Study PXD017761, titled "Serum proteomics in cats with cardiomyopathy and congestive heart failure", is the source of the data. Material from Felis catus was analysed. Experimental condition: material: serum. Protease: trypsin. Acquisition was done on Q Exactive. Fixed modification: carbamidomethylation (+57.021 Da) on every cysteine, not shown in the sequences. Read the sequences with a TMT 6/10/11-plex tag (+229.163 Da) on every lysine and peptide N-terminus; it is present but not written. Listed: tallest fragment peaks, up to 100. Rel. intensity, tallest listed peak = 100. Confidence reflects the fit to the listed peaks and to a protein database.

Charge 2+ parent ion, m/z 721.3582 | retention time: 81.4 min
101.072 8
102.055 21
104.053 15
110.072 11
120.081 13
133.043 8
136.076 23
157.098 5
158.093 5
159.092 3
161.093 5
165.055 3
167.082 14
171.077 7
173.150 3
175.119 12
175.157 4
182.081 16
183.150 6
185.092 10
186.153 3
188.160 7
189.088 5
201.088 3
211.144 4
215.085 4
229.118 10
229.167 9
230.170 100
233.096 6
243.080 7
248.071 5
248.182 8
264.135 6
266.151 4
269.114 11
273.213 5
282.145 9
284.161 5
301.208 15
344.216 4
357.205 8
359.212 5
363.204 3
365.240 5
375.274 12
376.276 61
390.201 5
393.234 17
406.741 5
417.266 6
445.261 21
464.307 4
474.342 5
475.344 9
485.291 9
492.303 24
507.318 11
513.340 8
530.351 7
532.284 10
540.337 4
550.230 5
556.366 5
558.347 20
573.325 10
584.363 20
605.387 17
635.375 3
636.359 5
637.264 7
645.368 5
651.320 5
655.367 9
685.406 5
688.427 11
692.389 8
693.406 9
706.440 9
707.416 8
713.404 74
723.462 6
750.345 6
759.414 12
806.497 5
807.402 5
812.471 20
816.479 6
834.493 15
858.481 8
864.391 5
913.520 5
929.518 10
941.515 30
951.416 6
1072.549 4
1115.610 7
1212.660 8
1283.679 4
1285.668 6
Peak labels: 182.081: y1; 269.114: y2; 301.208: b1; 485.291: b3; 584.363: b4; 713.404: b5; 812.471: b6; 941.515: b7; 1072.549: b8; 273.213: a1; 556.366: a4; 685.406: a5; 913.520: a7; 266.151: PSV-H2O internal; 284.161: PSV internal; 102.055: immonium E; 104.053: immonium M; 136.076: immonium Y; 230.170: tag ion
Likeliest peptide: APSVEVEMTSY
P(correct): 99%
Other candidates: none
Mods: only the fixed ones
Calculated mass: 1440.7009 Da
Bonds covered: 9 of 10
From protein: Pregnancy zone protein-like (PZP, A0ABI7YCX2)
Residues: 1209-1219
Species: Felis catus
Measured neutral mass: 1440.702 Da
Termini: one end was not made by the enzyme
Residues whose order the peaks leave open: P2-S3